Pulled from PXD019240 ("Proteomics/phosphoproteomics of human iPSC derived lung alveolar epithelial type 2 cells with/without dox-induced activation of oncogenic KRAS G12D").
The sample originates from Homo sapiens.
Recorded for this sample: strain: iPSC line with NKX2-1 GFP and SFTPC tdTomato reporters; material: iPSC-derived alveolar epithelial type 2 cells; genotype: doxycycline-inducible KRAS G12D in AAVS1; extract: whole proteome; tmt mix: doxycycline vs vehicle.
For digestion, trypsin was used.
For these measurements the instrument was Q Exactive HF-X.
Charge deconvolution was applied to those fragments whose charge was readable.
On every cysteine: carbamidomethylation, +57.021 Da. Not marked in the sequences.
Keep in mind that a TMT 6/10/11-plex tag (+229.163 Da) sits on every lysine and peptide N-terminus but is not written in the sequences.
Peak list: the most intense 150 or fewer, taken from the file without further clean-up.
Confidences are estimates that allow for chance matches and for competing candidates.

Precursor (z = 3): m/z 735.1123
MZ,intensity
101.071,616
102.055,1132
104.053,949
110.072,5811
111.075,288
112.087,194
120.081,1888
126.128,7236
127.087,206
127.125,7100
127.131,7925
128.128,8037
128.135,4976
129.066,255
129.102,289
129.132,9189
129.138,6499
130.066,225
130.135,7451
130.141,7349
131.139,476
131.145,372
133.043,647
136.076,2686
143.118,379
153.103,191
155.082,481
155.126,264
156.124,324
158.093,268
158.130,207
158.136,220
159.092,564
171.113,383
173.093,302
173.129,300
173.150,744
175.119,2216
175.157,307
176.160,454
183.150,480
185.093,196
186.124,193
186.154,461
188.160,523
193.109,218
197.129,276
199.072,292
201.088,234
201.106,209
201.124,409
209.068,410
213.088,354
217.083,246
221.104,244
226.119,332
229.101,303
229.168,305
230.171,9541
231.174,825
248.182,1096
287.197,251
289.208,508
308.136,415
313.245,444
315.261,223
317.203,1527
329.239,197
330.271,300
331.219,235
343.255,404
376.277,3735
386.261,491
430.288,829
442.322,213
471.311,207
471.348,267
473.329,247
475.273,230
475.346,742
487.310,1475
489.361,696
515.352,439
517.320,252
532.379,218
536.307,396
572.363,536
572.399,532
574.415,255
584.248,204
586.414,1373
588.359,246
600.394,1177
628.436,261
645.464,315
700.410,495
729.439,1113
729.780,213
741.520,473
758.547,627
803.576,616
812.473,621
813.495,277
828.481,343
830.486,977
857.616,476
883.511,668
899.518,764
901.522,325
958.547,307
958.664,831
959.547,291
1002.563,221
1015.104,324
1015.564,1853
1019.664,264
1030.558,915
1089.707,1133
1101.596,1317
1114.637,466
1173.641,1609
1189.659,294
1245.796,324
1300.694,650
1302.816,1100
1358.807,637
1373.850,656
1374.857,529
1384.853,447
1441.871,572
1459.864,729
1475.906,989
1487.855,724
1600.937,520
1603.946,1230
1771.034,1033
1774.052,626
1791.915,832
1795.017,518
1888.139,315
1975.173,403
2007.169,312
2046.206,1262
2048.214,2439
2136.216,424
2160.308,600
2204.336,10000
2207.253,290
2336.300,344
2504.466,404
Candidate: SLGIETAGGVMTVLIKR, 99%
Mods: only the fixed ones
Molecular formula: C92[13C]8H177N23[15N]2O27S
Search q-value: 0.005
Taxon: Homo sapiens
Cleavage: one end was not made by the enzyme
Order not shown by the fragments: none
What each peak is: intact tag 230.171, reporter ion 129.132, reporter ion 128.128, reporter ion 127.131, reporter ion 130.135, reporter ion 130.141, reporter ion 126.128, reporter ion 127.125, reporter ion 129.138, reporter ion 128.135, y1 175.119, b9 1015.564, b1 317.203, b3 487.310, y13 1603.946, b4 600.394, y7 1089.707, E immonium 102.055, b5 729.439, y10 1302.816, b6 830.486, M immonium 104.053, y6 958.664, b2 430.288, intact tag M+1 231.174, b7-H2O 883.511, y11 1373.850, y4 758.547, y15 1774.052, b6-H2O 812.473, a4 572.399, y11 M+1 1374.857, a1 289.208, reporter ion 131.139, y5 857.616, y4-NH3 741.520, b10 1114.637, y2-NH3 515.352, reporter ion 131.145, b7 901.522, y9 1245.796, y3 645.464, b8 958.547, b8 M+1 959.547, y1-NH3 158.093, y3-NH3 628.436, y2 532.379, R-NH3 immonium 112.087